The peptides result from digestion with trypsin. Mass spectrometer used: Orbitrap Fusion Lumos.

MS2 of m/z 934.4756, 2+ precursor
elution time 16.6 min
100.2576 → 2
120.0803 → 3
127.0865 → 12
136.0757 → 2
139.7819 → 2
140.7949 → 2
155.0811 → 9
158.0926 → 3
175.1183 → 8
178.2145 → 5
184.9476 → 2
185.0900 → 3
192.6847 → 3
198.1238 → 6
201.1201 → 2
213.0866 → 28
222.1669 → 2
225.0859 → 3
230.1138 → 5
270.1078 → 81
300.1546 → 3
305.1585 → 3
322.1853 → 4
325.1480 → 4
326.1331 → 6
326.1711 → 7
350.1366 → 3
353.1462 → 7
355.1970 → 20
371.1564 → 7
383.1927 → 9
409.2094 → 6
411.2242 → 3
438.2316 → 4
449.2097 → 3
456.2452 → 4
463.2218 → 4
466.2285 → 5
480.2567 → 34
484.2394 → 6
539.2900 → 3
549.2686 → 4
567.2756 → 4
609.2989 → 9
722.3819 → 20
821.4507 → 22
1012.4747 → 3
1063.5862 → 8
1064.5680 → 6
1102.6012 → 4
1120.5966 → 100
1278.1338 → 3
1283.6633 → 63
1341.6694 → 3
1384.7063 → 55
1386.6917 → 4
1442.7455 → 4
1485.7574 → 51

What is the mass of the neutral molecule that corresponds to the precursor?
It comes to 1866.937 Da, via (m/z − 1.00728) × 2.

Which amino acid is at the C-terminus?
R = arginine.

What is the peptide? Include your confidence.
GPDLTTYGELVLEGTFR [99%]

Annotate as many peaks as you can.
y1 = 175.12, y2 = 322.19, y4 = 480.26, y5 = 609.30, y6 = 722.38, y7 = 821.45, y9 = 1063.59, y10 = 1120.60, y11 = 1283.66, y12 = 1384.71, y13 = 1485.76, b2 = 155.08, b3 = 270.11, b4 = 383.19, b5 = 484.24, y1-NH3 = 158.09, y2-NH3 = 305.16, b5-H2O = 466.23, b6-H2O = 567.28, a2 = 127.09, a4 = 355.20, a5 = 456.25, PD-CO internal = 185.09, PD internal = 213.09, GEL internal = 300.15, PDL internal = 326.17, YGE internal = 350.14, Imm-F = 120.08, Imm-Y = 136.08

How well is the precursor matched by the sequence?
Calculated m/z: 934.4754; error: +0.2 ppm.

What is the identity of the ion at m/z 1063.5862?
The signal at m/z 1063.5862 corresponds to y9, namely the last 9 residues (ELVLEGTFR), charge 1+.

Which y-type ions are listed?
y1, y2, y4, y5, y6, y7, y9, y10, y11, y12 and y13.

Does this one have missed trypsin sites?
Missed cleavages: none.